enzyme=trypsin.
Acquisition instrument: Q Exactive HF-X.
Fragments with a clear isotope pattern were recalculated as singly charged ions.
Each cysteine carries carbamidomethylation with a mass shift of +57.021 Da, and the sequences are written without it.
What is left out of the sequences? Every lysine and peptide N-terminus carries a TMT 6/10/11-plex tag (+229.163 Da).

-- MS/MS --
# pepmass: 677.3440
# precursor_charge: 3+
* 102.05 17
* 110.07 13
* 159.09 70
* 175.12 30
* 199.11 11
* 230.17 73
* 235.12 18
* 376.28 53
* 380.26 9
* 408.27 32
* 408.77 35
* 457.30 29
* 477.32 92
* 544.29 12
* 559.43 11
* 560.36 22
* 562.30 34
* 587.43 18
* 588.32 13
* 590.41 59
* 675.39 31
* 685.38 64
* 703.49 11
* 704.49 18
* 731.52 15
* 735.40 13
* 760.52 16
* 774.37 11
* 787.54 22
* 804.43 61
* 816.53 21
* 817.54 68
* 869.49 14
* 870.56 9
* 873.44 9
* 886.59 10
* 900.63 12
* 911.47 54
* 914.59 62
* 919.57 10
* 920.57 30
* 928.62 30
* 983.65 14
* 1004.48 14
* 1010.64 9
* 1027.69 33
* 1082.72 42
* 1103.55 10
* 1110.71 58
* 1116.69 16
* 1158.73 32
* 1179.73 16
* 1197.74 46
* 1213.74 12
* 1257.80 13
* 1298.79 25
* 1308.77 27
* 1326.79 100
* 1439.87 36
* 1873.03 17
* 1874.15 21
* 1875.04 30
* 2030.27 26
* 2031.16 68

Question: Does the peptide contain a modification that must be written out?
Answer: No modification to report.

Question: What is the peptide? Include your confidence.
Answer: SASSLEWEPEPHLYR 0.99

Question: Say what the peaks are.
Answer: whole tag = 230.17, immonium W = 159.09, y5 = 685.38, b6 = 804.43, y7 = 911.47, b4 = 562.30, b5 = 675.39, y1 = 175.12, immonium E = 102.05, immonium H = 110.07, y4 = 588.32, b4-18 = 544.29

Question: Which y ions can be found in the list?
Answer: y1, y4, y5 and y7.